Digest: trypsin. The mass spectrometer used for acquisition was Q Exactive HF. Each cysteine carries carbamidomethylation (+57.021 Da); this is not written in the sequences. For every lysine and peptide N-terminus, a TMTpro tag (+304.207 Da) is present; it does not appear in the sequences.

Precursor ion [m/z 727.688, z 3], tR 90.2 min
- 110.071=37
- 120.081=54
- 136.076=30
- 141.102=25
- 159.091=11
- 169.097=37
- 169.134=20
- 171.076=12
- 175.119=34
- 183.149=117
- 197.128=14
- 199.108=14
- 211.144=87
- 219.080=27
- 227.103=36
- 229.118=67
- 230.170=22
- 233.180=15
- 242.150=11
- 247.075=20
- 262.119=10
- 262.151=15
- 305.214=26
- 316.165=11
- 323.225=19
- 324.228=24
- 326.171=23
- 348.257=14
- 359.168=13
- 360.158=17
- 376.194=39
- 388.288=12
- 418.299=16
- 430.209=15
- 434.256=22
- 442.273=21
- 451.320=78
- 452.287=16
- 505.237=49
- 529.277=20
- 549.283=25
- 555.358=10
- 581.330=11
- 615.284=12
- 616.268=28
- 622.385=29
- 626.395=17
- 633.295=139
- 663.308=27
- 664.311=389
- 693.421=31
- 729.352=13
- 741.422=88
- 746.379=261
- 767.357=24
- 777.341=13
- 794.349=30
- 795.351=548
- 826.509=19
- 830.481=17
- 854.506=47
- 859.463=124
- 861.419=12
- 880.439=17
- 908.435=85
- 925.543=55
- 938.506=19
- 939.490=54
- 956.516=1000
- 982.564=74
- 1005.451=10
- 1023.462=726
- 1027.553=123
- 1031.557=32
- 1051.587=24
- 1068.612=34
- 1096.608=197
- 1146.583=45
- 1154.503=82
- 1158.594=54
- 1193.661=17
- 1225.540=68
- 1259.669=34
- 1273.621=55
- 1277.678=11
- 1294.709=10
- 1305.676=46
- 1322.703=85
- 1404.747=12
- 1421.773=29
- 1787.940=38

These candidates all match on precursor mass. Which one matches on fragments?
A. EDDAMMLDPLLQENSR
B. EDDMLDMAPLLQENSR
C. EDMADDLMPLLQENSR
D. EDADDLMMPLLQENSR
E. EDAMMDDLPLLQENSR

Option: B; peptide: EDDMLDMAPLLQENSR. The matched b and y ions number 12 for A, 19 for B, 11 for C, 11 for D and 11 for E.

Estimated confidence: 99%
Annotated peaks: 956.516 is y8; 1023.462 is b6; 795.351 is b4; 664.311 is b3; 746.379 is y6; 633.295 is y5; 859.463 is y7; 1027.553 is y9; 183.149 is int(PL-CO); 211.144 is int(PL); 908.435 is b5; 1154.503 is b7; 1225.540 is b8; 229.118 is int(LD); 1273.621 is y11; 1158.594 is y10; 939.490 is y8-NH3; 505.237 is y4; 376.194 is y3; 169.097 is int(AP); 175.119 is y1; 616.268 is y5-NH3; 219.080 is int(DM-CO); 305.214 is whole tag; 141.102 is int(AP-CO); 549.283 is b2; 767.357 is a4; 324.228 is int(PLL); 434.256 is b1; 247.075 is int(DM); 938.506 is y8-H2O; 360.158 is int(DML); 880.439 is a5; 452.287 is int(PLLQ); 262.151 is y2; 359.168 is y3-NH3; 729.352 is y6-NH3; 777.341 is b4-H2O; 615.284 is y5-H2O; 242.150 is int(LQ); 581.330 is int(PLLQE); 1005.451 is b6-H2O